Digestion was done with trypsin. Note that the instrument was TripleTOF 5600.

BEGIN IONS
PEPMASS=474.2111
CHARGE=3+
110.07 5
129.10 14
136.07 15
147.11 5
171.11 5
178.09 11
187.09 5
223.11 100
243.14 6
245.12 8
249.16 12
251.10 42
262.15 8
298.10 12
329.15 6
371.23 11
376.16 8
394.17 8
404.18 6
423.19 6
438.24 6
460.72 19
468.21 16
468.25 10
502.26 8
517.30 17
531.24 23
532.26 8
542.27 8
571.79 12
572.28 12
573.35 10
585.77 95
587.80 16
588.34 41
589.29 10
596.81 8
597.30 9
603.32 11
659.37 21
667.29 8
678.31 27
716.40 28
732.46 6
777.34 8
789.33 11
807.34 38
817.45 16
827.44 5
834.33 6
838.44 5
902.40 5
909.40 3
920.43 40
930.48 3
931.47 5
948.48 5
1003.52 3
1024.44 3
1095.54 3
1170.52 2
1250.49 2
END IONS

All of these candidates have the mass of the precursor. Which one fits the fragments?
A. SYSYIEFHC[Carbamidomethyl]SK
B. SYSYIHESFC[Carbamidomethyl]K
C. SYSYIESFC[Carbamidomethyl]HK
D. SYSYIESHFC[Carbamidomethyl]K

A: SYSYIEFHC[Carbamidomethyl]SK. The b and y ions that match come to 12 for A, 9 for B, 10 for C and 10 for D.

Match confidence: 99%
Annotation:
136.07,immonium Y
147.11,y1
223.11,a2
251.10,b2
298.10,internal HC[Carbamidomethyl]
376.16,y3-H2O
394.17,y3
404.18,y6²⁺
460.72,y7²⁺
468.21,parent-H2O³⁺
531.24,y4
585.77,y9²⁺
667.29,y10²⁺
678.31,y5
789.33,y6-H2O
807.34,y6
920.43,y7
1170.52,y9